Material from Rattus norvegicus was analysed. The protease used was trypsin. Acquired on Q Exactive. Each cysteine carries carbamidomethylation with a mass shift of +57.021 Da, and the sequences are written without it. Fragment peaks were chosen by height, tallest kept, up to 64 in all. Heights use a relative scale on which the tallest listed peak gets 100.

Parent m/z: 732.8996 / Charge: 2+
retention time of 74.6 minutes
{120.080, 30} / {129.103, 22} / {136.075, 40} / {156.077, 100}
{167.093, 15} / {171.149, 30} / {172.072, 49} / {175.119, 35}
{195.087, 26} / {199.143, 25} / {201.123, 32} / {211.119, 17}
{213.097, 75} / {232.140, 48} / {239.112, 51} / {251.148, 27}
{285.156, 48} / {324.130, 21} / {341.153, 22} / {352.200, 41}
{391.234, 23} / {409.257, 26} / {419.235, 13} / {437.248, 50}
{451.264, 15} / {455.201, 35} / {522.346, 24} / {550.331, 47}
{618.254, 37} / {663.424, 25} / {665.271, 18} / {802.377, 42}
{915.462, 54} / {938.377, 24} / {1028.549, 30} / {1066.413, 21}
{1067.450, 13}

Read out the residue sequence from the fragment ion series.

The precursor, m/z 732.8996 with charge state 2+, has neutral mass 1463.785 Da.

Here is the y series, read from the C-terminus and starting from water plus a proton (19.018):
y1 156.077: +137.059 = H
y2 213.097: +57.020 = G
y3 341.153: +128.056 = Q
y4 455.201: +114.048 = N
y5 618.254: +163.053 = Y
y7 802.377: +184.123 = maybe A + L/I; order not shown
y8 915.462: +113.085 = L/I
y9 1028.549: +113.087 = L/I
Beyond the last y ion, up to the whole peptide (MH+): 436.24 = an unresolved gap

b ions in order from the N-terminus, measured from a proton (1.007):
b2 199.143: +198.136 = a mass that would fit V + V
b4 437.248: +238.105 = maybe H + T; order not shown
b5 550.331: +113.083 = L/I
b6 663.424: +113.093 = L/I

That gives {198.136}{238.105}LL{184.123}YNQGH; these steps do not settle the rest. Mass does not tell L from I, so L stands for either.

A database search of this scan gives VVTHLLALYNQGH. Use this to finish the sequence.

- VV: calculated 198.137, observed 198.136
- TH: calculated 238.107, observed 238.105
- AL: calculated 184.121, observed 184.123
Total: 1463.788 Da calculated, 1463.785 Da from the precursor.

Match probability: 99%
Labelled peaks: {"136.075": "imm. Y", "156.077": "y1", "171.149": "a2", "195.087": "y2-H2O", "199.143": "b2", "201.123": "internal-VT", "211.119": "internal-TH-CO", "213.097": "y2", "239.112": "internal-TH", "251.148": "internal-HL", "324.130": "y3-NH3", "341.153": "y3", "419.235": "b4-H2O", "437.248": "b4", "451.264": "internal-VTHL", "455.201": "y4", "550.331": "b5", "618.254": "y5", "663.424": "b6", "802.377": "y7", "915.462": "y8", "1028.549": "y9"}